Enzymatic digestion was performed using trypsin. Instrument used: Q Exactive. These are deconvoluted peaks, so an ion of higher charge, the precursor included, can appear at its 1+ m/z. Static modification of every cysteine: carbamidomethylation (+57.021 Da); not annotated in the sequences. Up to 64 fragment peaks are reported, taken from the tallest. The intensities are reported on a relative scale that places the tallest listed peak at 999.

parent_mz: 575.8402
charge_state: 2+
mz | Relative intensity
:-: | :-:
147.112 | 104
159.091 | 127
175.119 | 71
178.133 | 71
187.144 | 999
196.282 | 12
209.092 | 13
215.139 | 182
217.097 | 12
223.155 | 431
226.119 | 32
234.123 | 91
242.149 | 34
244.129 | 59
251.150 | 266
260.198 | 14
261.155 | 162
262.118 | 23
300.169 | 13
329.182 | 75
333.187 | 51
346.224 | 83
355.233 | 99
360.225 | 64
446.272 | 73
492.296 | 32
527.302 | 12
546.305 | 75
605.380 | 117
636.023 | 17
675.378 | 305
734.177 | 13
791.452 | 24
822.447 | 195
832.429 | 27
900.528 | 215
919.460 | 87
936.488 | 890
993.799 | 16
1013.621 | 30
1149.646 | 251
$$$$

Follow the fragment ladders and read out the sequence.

The precursor at m/z 575.8402 with charge 2+ has a neutral mass of 1149.666 Da.

From a start of water plus a proton (19.018), the y ions read from the C-terminal end:
y1 147.112: +128.094 = K
y2 261.155: +114.043 = N
y3 360.225: +99.070 = V
y4 546.305: +186.080 = W
y? 900.528: +354.223 = unidentified residues
y? 1013.621: +113.093 = L/I
MH+ exceeds the last y ion by 137.05, corresponding to H

The b ions, taken from the N-terminus, build up from a proton (1.007):
b2 251.150: +250.143 = possibly H + L/I (order not shown)
b4 492.296: +241.146 = possibly L/I + Q (order not shown)
b5 605.380: +113.084 = L/I
b6 791.452: +186.072 = W
The last b ion falls 341.21 short of MH+ minus water, which corresponds to unidentified residues

So far the sequence reads HL{241.146}LWVNK, with masses in place of the unread parts. Any L could be I.

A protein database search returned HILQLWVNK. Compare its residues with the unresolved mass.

241.146 Da is LQ, whose residues add up to 241.143.
The whole peptide comes to 1149.666 Da, against 1149.666 measured.

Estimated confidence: 99%
What each peak is:
147.112 → y(1) +K
261.155 → y(2) +N
360.225 → y(3) +V
546.305 → y(4) +W
900.528 → y(7) +LQL
1013.621 → y(8) +I
251.150 → b(2) +HI
492.296 → b(4) +LQ
605.380 → b(5) +L
791.452 → b(6) +W
244.129 → y(2)-NH3
346.224 → b(3)-H2O
223.155 → a(2)
355.233 → internal-ILQ
159.091 → imm. W